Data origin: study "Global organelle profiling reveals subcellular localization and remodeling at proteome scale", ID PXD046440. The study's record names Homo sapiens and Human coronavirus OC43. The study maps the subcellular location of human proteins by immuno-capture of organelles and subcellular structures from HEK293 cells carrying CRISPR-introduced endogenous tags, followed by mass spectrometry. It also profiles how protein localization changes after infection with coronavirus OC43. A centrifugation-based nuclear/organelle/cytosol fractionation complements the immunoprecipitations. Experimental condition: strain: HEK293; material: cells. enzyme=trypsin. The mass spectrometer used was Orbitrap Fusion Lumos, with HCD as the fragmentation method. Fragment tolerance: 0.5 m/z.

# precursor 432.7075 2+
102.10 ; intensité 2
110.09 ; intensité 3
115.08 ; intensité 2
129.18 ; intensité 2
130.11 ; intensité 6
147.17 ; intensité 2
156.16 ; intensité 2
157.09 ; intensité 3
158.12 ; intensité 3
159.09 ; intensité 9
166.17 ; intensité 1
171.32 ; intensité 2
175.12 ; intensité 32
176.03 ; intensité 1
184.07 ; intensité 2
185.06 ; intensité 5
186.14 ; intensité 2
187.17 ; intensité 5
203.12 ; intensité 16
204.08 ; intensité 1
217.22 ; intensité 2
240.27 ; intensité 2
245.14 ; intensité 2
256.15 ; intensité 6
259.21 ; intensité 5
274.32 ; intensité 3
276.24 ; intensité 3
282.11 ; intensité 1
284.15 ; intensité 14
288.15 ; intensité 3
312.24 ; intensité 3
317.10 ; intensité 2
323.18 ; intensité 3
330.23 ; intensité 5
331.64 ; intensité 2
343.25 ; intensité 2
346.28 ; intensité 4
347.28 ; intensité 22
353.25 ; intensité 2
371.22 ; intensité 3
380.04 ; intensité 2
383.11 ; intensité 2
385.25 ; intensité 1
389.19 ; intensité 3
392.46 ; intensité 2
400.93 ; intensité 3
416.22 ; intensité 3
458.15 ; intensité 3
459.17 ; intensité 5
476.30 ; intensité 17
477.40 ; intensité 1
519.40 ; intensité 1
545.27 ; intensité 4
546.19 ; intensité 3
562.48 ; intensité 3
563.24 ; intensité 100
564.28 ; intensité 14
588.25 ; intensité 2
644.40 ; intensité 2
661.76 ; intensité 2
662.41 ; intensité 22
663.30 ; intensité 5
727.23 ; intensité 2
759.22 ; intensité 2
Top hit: DSVSEATR
Assignment confidence: almost certain
Modified residues: none
Theoretical neutral mass: 863.3985 Da
Precursor error: +2.3 ppm
Bonds covered: 5 of 7
Organism: Homo sapiens
Precursor neutral mass: 863.400 Da
Residues the ladder does not order: D1-S2, T7-R8
Fragment ions:
102.10 ; intensité 2 none
110.09 ; intensité 3 none
115.08 ; intensité 2 none
129.18 ; intensité 2 none
130.11 ; intensité 6 none
147.17 ; intensité 2 none
156.16 ; intensité 2 none
157.09 ; intensité 3 y1-18
158.12 ; intensité 3 none
159.09 ; intensité 9 none
166.17 ; intensité 1 none
171.32 ; intensité 2 none
175.12 ; intensité 32 y1 or a2
176.03 ; intensité 1 none
184.07 ; intensité 2 none
185.06 ; intensité 5 b2-18
186.14 ; intensité 2 none
187.17 ; intensité 5 none
203.12 ; intensité 16 b2
204.08 ; intensité 1 none
217.22 ; intensité 2 none
240.27 ; intensité 2 none
245.14 ; intensité 2 none
256.15 ; intensité 6 none
259.21 ; intensité 5 y2-17
274.32 ; intensité 3 none
276.24 ; intensité 3 y2
282.11 ; intensité 1 none
284.15 ; intensité 14 b3-18
288.15 ; intensité 3 none
312.24 ; intensité 3 none
317.10 ; intensité 2 none
323.18 ; intensité 3 none
330.23 ; intensité 5 y3-17
331.64 ; intensité 2 none
343.25 ; intensité 2 none
346.28 ; intensité 4 none
347.28 ; intensité 22 y3
353.25 ; intensité 2 none
371.22 ; intensité 3 b4-18
380.04 ; intensité 2 none
383.11 ; intensité 2 none
385.25 ; intensité 1 none
389.19 ; intensité 3 b4
392.46 ; intensité 2 none
400.93 ; intensité 3 none
416.22 ; intensité 3 none
458.15 ; intensité 3 none
459.17 ; intensité 5 none
476.30 ; intensité 17 y4
477.40 ; intensité 1 y4 iso1
519.40 ; intensité 1 none
545.27 ; intensité 4 y5-18
546.19 ; intensité 3 none
562.48 ; intensité 3 none
563.24 ; intensité 100 y5
564.28 ; intensité 14 y5 iso1
588.25 ; intensité 2 none
644.40 ; intensité 2 none
661.76 ; intensité 2 none
662.41 ; intensité 22 y6
663.30 ; intensité 5 y6 iso1
727.23 ; intensité 2 none
759.22 ; intensité 2 none